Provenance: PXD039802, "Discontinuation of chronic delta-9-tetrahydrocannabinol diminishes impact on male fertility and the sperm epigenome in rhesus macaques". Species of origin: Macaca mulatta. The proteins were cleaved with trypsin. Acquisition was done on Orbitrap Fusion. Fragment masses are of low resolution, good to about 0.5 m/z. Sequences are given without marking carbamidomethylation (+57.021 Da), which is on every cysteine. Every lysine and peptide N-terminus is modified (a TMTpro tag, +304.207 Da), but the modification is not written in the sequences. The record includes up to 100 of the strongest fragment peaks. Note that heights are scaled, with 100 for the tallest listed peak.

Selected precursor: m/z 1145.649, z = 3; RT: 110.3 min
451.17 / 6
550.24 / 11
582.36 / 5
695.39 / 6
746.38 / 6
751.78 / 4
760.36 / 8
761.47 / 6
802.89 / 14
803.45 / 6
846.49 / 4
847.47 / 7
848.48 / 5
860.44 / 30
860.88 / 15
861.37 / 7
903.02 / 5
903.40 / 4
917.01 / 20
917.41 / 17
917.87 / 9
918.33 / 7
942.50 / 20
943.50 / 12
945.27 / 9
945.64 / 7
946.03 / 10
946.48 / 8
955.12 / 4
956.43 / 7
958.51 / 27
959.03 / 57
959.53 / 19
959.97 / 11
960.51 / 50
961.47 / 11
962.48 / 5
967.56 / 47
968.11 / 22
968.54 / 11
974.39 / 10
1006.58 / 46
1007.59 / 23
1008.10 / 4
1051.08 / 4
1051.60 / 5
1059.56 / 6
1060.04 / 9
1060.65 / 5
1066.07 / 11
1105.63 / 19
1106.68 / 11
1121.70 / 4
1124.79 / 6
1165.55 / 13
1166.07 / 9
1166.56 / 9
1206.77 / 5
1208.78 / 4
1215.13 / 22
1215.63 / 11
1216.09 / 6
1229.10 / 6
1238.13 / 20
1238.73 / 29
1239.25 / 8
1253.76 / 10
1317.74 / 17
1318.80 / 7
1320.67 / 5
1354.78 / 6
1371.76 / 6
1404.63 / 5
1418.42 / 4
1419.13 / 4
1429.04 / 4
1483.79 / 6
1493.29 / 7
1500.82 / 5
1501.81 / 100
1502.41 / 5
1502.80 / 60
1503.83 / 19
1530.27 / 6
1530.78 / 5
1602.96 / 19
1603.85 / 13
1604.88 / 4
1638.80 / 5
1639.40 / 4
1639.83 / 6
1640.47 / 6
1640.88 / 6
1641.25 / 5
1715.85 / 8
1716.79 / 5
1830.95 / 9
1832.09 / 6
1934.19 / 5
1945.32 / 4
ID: ASSPLSLPPVTHLDLTPSPDVPLTIMK
Posterior probability: 99%
PTMs: only the fixed ones
Formula: C144[13C]14H262N32[15N]4O45S
Calculated monoisotopic mass: 3433.9392 Da
Matched intensity: 53%
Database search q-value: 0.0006
Protein's organism: Macaca mulatta
Fragment ions: y1 at 451.17 | b3 at 550.24 | y2 at 582.36 | y3 at 695.39 | b12^2+ at 746.38 | b5 at 760.36 | b13^2+ at 802.89 | b6 at 847.47 | b14^2+ at 860.44 | b15^2+ at 917.01 | b7-H2O at 942.50 | b7-H2O isotope at 943.50 | b16-H2O^2+ at 958.51 | b7 at 960.51 | b7 isotope at 961.47 | b16^2+ at 967.56 | y6 at 1006.58 | y6 isotope at 1007.59 | b18^2+ at 1060.04 | y7 at 1105.63 | y7 isotope at 1106.68 | b20^2+ at 1165.55 | b21^2+ at 1215.13 | y20^2+ at 1238.13 | b10 at 1253.76 | y9 at 1317.74 | y9 isotope at 1318.80 | b11 at 1354.78 | y10 at 1404.63 | y11 at 1501.81 | y26^2+ at 1530.27 | y12 at 1602.96 | y12 isotope at 1603.85 | y13 at 1715.85 | y13 isotope at 1716.79 | y14 at 1830.95 | y14 isotope at 1832.09 | b16 at 1934.19